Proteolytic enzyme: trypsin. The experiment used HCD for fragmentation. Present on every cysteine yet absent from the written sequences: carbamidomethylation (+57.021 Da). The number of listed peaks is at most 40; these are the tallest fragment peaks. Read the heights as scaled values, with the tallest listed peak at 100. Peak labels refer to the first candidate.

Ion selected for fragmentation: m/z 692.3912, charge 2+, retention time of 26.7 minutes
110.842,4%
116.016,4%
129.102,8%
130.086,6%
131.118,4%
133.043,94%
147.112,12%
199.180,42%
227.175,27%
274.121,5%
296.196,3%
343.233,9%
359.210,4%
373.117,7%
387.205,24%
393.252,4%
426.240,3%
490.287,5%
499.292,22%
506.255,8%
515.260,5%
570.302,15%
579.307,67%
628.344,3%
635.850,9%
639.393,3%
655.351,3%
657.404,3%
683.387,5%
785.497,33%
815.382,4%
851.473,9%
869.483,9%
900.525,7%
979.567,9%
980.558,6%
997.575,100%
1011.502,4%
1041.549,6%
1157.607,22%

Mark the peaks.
{"147.112": "y1", "343.233": "y3", "785.497": "y7", "393.252": "y7++", "900.525": "y8", "997.575": "y9", "499.292": "y9++", "1157.607": "y10", "579.307": "y10++", "635.850": "y11++", "227.175": "b2", "387.205": "b3", "1041.549": "b9", "129.102": "y1-H2O", "130.086": "y1-NH3", "979.567": "y9-H2O", "980.558": "y9-NH3", "490.287": "y9-H2O++", "570.302": "y10-H2O++", "199.180": "a2", "359.210": "a3", "683.387": "precursor-H2O++", "274.121": "LC internal", "373.117": "CPD internal", "655.351": "PDGTRK internal", "133.043": "immonium C(cam)"}

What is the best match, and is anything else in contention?
LLCPDGTRKPVK, 99%